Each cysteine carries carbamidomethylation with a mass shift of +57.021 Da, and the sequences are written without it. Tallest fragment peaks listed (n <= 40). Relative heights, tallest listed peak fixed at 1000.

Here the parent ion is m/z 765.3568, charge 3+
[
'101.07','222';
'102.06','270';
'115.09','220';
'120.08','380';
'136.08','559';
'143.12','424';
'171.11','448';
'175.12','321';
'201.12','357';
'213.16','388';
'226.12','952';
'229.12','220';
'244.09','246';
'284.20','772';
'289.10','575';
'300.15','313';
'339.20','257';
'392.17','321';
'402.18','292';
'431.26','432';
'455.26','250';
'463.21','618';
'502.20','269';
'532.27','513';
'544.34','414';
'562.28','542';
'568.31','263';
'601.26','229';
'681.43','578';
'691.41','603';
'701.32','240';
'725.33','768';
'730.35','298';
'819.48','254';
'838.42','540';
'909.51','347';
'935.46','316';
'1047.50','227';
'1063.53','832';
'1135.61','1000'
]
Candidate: CQIADLANEDTPQLYVACGR
Probability correct: 99%
Calculated monoisotopic mass: 2293.0467 Da
Error: +0.8 ppm
Matched intensity: 42%
Bond coverage: 10 of 19
Observed mass: 2293.049 Da
Order not shown by the fragments: C1-Q2, A4-L6, A7-T11, P12-Q13, C18-G19
Assigned peaks:
1063.53  y9+
725.33  y6+
463.21  y4+
289.10  b2+
136.08  imm(Y)
562.28  y5+
838.42  y7+
532.27  y9++
175.12  y1+
392.17  y3+
300.15  IAD internal
402.18  b3+
102.06  imm(E)
339.20  PQL internal
701.32  b6+
101.07  imm(Q)

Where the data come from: Derived from Homo sapiens. Sample details: strain: HEK293T; material: cell lysate; extract: anti-FLAG immunoprecipitate, 3×FLAG peptide eluate; time: 48 h after transfection. The proteins were cleaved with trypsin. Instrument = Q Exactive HF; fragmentation = HCD.